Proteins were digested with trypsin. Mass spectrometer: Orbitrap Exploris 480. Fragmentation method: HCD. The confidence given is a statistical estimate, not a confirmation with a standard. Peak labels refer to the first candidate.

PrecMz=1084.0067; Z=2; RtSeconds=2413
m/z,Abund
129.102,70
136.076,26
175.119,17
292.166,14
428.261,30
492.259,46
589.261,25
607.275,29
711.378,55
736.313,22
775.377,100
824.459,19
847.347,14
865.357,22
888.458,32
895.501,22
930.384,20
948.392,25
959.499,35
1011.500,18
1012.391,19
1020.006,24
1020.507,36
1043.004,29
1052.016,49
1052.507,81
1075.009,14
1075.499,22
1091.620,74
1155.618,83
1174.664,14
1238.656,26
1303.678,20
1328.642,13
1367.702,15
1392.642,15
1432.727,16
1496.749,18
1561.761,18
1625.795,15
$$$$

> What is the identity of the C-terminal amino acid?
Arginine, symbol R.

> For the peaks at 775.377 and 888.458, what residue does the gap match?
The peaks are 113.081 apart, matching leucine or isoleucine (L/I) with residue mass 113.084.

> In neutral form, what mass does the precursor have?
Using (m/z − 1.00728) × 2, the mass is 2165.999 Da.

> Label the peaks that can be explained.
y7 (775.377), y11 (1155.618), y11-CH4SO (1091.620), y7-CH4SO (711.378), y4 (492.259), y9 (959.499), y8 (888.458), y4-CH4SO (428.261), b5 (607.275), imm(Y) (136.076), y12-CH4SO (1238.656), b5-H2O (589.261), b8-CH4SO (948.392), b7 (865.357), p-NH3^2 (1075.499), y9-CH4SO (895.501), b6 (736.313), b8 (1012.391), y8-CH4SO (824.459), y14-CH4SO (1496.749), y1 (175.119), y13-CH4SO (1367.702), b12 (1392.642), internal-YK (292.166), p-H2O^2 (1075.009), b7-H2O (847.347), b12-CH4SO (1328.642)

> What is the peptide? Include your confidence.
EGYKEEEM[Oxidation]PVALPADGM[Oxidation]IR - 99%

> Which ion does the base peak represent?
You are looking at y7 at m/z 775.377, which corresponds to the last 7 residues (PADGMIR), charge 1+.

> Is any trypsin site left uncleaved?
Yes, 1; the enzyme did not cut after K4.

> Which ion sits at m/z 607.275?
The peak at m/z 607.275 belongs to b5, i.e. the first 5 residues (EGYKE), charge 1+.

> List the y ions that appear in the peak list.
y1, y4, y7, y8, y9 and y11.